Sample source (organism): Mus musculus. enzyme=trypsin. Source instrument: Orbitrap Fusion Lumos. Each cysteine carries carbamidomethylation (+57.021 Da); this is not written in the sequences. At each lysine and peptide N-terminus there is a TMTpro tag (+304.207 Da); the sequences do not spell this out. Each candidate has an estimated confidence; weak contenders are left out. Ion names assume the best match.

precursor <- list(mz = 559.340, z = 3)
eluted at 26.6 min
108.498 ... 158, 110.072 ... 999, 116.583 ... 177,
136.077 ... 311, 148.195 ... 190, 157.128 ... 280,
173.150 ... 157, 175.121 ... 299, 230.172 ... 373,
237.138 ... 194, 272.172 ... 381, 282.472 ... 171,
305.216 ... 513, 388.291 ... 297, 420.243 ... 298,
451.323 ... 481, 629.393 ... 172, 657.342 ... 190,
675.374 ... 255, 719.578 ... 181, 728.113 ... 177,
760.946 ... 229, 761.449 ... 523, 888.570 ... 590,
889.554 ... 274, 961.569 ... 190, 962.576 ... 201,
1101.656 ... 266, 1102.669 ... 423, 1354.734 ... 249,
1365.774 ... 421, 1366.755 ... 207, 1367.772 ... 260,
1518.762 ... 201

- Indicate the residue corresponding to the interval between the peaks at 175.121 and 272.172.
  Gap of 97.051 observed, consistent with residue mass 97.053 for proline (P).

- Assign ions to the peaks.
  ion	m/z
y_1	175.12
y_2	272.17
y_5	888.57
y_7	1102.67
b_1	420.24
b_4	675.37
b_4-H2O	657.34
intact tag	305.22

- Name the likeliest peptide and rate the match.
  DGPTLPSKPR
Estimated confidence: 0.99

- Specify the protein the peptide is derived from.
  Sodium/potassium/calcium exchanger 2 (Slc24a2, Q8BUN9), residues 319 to 328.

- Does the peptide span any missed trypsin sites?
  No missed sites.